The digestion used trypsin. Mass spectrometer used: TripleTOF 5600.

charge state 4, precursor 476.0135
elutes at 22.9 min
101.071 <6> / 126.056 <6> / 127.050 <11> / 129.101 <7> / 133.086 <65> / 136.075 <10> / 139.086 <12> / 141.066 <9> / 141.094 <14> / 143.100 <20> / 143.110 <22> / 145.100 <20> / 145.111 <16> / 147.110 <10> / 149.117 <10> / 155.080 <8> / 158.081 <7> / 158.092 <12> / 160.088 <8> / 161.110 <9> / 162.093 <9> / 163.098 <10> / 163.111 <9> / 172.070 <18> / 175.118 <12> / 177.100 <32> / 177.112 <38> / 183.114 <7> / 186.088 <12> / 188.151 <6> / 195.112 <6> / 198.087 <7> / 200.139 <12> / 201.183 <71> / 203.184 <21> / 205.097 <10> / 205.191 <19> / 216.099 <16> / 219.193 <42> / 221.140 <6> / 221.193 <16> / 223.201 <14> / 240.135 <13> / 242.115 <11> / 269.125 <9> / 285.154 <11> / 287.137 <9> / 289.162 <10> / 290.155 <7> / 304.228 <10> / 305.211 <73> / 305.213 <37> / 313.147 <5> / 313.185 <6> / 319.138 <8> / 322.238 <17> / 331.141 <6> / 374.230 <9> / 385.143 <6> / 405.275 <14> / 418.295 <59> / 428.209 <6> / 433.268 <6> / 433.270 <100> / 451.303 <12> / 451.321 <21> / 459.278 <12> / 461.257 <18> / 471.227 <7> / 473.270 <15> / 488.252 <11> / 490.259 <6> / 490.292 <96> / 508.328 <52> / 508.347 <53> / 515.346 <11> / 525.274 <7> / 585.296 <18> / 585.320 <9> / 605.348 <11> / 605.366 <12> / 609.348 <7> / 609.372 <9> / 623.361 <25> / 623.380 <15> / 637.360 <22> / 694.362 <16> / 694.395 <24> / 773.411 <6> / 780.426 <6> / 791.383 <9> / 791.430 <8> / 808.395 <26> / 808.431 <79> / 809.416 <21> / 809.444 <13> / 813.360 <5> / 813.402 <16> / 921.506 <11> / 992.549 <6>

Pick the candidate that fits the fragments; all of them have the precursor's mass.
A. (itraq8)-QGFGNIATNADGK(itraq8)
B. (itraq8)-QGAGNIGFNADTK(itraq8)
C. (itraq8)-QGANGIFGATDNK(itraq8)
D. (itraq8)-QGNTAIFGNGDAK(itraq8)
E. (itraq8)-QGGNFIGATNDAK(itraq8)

The peptide is (itraq8)-QGFGNIATNADGK(itraq8) (A). Totals of matched b and y ions: 10 for A, 4 for B, 5 for C, 5 for D and 5 for E.

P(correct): 0.99
Labelled peaks: 101.071 (imm(Q)) | 269.125 (int ATN-H2O) | 285.154 (int GNI) | 287.137 (int ATN) | 305.213 (tag ion) | 319.138 (int FGN) | 405.275 (a1) | 433.270 (b1) | 451.321 (y1) | 473.270 (b2-NH3) | 490.292 (b2) | 508.347 (y2) | 605.348 (y3-H2O) | 609.372 (a3) | 623.361 (y3) | 637.360 (b3) | 694.395 (b4) | 780.426 (a5) | 791.383 (b5-NH3) | 791.430 (y5-NH3) | 808.431 (b5) | 921.506 (b6) | 992.549 (b7)